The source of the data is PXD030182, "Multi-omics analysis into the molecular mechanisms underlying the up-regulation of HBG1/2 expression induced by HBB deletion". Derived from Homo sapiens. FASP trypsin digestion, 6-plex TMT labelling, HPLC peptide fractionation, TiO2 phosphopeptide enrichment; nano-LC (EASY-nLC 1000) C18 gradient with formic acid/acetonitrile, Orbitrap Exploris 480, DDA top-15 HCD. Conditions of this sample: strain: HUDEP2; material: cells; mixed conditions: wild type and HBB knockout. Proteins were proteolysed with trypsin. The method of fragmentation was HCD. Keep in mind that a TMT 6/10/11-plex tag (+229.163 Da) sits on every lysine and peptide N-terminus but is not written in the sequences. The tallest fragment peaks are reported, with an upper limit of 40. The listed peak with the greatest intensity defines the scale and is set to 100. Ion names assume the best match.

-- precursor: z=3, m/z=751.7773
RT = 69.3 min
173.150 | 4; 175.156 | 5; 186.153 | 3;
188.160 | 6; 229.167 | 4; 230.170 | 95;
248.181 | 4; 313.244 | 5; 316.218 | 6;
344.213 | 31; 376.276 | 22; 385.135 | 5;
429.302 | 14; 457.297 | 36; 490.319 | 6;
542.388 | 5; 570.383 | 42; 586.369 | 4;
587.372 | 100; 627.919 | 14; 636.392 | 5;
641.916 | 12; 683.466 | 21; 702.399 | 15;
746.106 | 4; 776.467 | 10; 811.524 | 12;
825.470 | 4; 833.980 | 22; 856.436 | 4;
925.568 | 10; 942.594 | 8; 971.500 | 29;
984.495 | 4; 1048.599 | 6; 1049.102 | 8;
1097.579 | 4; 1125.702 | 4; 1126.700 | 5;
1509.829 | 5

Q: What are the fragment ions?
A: y_1 +K at 376.276, y_2 +N at 490.319, y_3 +P at 587.372, y_4 +D at 702.399, y_7 +PGD at 971.500, b_1 +N at 344.213, b_2 +L at 457.297, b_3 +L at 570.383, b_4 +I at 683.466, b_5 +Q at 811.524, b_6 +N at 925.568, b_7²⁺ +K at 641.916, b_10²⁺ +PGD at 776.467, b_11²⁺ +D at 833.980, y_6-H2O at 856.436, b_11-NH3²⁺ at 825.470, a_1 at 316.218, a_2 at 429.302, a_3 at 542.388, p-NH3³⁺ at 746.106, PGDD internal at 385.135, intact tag at 230.170

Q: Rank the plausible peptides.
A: NLLIQNKPGDDPNK - 0.99